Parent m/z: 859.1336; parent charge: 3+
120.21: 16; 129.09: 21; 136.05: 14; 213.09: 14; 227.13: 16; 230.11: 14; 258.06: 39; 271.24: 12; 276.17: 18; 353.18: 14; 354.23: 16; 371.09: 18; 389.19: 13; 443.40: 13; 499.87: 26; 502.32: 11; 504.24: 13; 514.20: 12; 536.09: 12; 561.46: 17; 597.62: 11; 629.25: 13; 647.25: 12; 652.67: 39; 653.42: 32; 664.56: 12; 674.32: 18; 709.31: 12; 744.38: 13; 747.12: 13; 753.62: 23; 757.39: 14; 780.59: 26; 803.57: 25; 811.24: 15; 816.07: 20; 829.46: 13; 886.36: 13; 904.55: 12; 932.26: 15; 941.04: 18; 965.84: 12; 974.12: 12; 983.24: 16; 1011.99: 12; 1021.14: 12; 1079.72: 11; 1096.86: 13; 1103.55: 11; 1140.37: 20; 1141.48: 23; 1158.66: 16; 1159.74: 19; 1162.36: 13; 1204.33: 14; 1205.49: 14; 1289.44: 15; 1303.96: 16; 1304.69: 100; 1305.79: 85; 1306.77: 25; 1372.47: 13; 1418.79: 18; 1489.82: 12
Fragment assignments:
120.21: imm(F)
129.09: y1-H2O
230.11: a2
258.06: b2
276.17: y2-H2O
353.18: b3-H2O
354.23: b3-NH3
371.09: b3
389.19: y3-H2O
504.24: y4
561.46: y5
629.25: b5-NH3
652.67: y11(2+)
674.32: y6
709.31: y12(2+)
757.39: b6-H2O
780.59: y14(2+)
803.57: y7
886.36: b7-NH3
965.84: y17(2+)
1103.55: y19(2+)
1141.48: b20(2+) or b10-NH3
1158.66: b10
1159.74: y20(2+)
1304.69: y11
1305.79: y11 13C
Leading candidate: QEIFQEQLAAIPEFKELGPLFK
Confidence: almost certain
Monoisotopic mass: 2574.3734 Da | Precursor error: +2.2 ppm | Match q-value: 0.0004 | Neutral mass: 2574.379 Da | Residues whose order the peaks leave open: Q1-E2, F4-Q5, E6-L8, P12-K15, P19-K22

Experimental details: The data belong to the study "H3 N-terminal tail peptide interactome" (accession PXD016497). In terms of species, the sample is from Xenopus laevis. Sample details: material: egg extract; extract: biotinylated H3.3 N-terminal tail peptide pull-down, streptavidin beads. Digestion protease: trypsin. Instrument: Orbitrap Fusion; fragmentation: HCD. The fragment scans are low resolution (about ±0.5 m/z).